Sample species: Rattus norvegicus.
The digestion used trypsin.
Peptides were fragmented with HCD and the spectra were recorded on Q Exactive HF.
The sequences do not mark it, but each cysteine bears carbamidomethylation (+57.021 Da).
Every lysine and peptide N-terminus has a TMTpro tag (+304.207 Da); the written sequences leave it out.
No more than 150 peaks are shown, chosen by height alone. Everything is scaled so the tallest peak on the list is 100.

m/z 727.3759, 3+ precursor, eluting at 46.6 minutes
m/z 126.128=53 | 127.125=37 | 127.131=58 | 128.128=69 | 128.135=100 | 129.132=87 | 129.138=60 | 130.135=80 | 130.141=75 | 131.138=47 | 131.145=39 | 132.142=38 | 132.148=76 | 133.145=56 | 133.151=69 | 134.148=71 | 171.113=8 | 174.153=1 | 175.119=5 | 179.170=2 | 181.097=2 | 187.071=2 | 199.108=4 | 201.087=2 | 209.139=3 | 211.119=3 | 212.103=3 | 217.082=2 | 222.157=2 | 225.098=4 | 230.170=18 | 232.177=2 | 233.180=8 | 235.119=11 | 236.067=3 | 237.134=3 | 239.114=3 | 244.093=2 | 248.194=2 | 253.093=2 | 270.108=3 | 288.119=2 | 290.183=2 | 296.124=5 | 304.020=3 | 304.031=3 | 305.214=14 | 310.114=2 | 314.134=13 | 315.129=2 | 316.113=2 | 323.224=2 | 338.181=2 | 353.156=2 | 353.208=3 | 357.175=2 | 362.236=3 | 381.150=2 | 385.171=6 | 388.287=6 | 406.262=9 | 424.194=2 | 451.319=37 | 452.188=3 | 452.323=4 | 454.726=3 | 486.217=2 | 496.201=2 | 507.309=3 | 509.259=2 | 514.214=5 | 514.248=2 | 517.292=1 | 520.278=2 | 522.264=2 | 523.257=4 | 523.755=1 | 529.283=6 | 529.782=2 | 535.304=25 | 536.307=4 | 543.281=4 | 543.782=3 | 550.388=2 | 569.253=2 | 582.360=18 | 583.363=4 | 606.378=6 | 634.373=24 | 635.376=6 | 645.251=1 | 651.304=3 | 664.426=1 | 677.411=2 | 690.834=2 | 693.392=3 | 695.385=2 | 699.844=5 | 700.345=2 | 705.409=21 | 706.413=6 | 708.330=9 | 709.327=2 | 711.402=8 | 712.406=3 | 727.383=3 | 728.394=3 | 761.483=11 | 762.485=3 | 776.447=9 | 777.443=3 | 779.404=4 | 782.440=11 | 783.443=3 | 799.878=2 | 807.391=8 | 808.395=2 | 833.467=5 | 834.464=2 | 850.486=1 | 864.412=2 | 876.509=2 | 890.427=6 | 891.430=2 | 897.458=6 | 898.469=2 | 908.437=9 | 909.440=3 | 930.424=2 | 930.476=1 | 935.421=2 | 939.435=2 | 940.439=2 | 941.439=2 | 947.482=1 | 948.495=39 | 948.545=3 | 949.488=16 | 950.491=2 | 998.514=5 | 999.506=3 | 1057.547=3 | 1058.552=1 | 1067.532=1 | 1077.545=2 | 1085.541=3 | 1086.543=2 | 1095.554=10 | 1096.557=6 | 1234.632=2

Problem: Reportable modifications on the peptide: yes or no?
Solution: No, nothing to report.

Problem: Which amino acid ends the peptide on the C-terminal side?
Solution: Lysine, i.e. K.

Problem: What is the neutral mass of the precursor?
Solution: Neutral mass: 2179.106 Da; formula: (m/z − 1.00728) × 3.

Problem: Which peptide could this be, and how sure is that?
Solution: TEVAAGDHPTDAEMK
Assignment confidence: 99%

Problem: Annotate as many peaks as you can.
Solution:
126.128 → reporter ion
127.125 → reporter ion
127.131 → reporter ion
128.128 → reporter ion
128.135 → reporter ion
129.132 → reporter ion
129.138 → reporter ion
130.135 → reporter ion
130.141 → reporter ion
131.138 → reporter ion
131.145 → reporter ion
132.142 → reporter ion
132.148 → reporter ion
133.145 → reporter ion
133.151 → reporter ion
134.148 → reporter ion
171.113 → VA internal
181.097 → PT-H2O internal
187.071 → DA internal
199.108 → PT internal
201.087 → AE internal
217.082 → TD internal
225.098 → DH-CO internal
235.119 → HP internal
244.093 → AGD internal
253.093 → DH internal
270.108 → TDA-H2O internal
288.119 → TDA internal
296.124 → PTD-H2O internal
305.214 → intact tag
310.114 → GDH internal
314.134 → PTD internal
315.129 → AAGD internal
316.113 → DAE internal
381.150 → AGDH internal
385.171 → PTDA internal
406.262 → b1
451.319 → y1
452.323 → y1 13C
507.309 → a2
514.214 → PTDAE internal
517.292 → b2-H2O
535.304 → b2
536.307 → b2 13C
543.281 → b8^2
543.782 → b8^2 13C
582.360 → y2
583.363 → y2 13C
606.378 → a3
634.373 → b3
635.376 → b3 13C
645.251 → PTDAEM internal
677.411 → a4
690.834 → b11-H2O^2
693.392 → y3-H2O
699.844 → b11^2
700.345 → b11^2 13C
705.409 → b4
706.413 → b4 13C
711.402 → y3
712.406 → y3 13C
776.447 → b5
782.440 → y4
783.443 → y4 13C
799.878 → b13^2
833.467 → b6
834.464 → b6 13C
897.458 → y5
898.469 → y5 13C
930.476 → b7-H2O
948.495 → b7
998.514 → y6

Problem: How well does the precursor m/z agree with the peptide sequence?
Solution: Calc. m/z 727.3765, error -0.8 ppm.

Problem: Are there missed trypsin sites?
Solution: Count: 0.